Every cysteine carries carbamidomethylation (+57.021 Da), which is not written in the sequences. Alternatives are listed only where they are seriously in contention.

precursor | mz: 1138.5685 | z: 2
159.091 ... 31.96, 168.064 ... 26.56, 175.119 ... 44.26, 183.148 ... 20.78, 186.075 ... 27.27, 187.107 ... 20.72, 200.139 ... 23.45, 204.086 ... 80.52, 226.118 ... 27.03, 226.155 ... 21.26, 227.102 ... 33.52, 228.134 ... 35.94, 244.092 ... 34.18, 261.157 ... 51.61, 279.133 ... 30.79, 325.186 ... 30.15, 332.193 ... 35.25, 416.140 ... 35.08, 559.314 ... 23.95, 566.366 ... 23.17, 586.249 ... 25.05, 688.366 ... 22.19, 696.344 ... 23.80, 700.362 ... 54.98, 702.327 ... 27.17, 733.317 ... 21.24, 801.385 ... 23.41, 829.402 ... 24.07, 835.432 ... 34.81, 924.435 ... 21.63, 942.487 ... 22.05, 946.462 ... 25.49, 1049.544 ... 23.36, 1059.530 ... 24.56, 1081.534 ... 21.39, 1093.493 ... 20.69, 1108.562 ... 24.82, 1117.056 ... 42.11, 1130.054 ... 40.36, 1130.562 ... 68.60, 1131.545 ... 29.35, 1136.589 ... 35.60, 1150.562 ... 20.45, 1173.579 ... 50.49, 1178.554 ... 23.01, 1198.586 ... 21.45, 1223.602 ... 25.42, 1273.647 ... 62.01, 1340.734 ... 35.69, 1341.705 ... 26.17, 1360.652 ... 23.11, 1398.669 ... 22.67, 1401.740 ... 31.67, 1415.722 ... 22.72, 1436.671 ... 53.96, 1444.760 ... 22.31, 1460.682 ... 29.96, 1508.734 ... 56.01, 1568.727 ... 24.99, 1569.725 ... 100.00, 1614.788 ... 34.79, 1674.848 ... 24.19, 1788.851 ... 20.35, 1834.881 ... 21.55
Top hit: DGAGDVAFVK(carb)HSTIFENLANK
Chance of being right: 90%
Lower-ranked matches: none found
PTMs: carbamylation on K10 | Share of listed intensity explained: 26% | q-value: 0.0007 | Taxon: Homo sapiens | Order taken from the database: D1-A3, G4-D5, V6-A7, T13-I14, N17-L18, N20-K21
Marked peaks: 244.092 [b3] | 261.157 [y2] | 332.193 [y3] | 416.140 [b5] | 559.314 [y5] | 586.249 [b7] | 688.366 [y6] | 733.317 [b8] | 835.432 [y7] | 1049.544 [y9] | 1130.054 [parent-17^2+] | 1130.562 [parent-17^2+ 13C] | 1136.589 [y10] | 1273.647 [y11] | 1444.760 [y12]

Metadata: Origin (species): Homo sapiens. Sample conditions: material: saliva. Protease used: trypsin. The peptide ions were fragmented by HCD; the mass spectrometer was Q Exactive.